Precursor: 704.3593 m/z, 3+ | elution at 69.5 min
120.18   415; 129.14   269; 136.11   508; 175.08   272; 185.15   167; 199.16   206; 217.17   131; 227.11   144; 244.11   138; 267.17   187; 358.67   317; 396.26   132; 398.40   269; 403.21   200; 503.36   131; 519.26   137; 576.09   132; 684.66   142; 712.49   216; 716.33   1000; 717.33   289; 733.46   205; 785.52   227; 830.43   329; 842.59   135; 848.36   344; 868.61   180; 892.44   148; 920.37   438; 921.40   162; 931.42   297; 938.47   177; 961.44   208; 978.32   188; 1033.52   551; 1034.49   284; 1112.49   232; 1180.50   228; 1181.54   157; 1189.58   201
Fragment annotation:
175.08: y_1 +R
403.21: y_3 +VE
716.33: y_6 +PTD
358.67: y_6²⁺
830.43: y_7 +N
931.42: y_8 +T
920.37: b_8
1033.52: b_9 +L
1180.50: b_10 +F
217.17: b_2-H2O
892.44: a_8
120.18: immonium F
136.11: immonium Y
717.33: y_6 iso1
921.40: b_8 iso1
1034.49: b_9 iso1
1181.54: b_10 iso1
Leading candidate: YAGERVMLLFTNPTDVER (confidence 90%)
Modifications: none
Molecular formula: C93H147N25O29S
Theoretical neutral mass: 2110.0517 Da
Error: +2.1 ppm
Matched intensity: 57%
Bond coverage: 7 of 17
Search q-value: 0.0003
Order not shown by the fragments: Y1-L8, P13-D15, V16-E17

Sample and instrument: For digestion, trypsin was used. The instrument in this experiment was Orbitrap Fusion; ions were fragmented by HCD. Fragment tolerance: 0.5 m/z.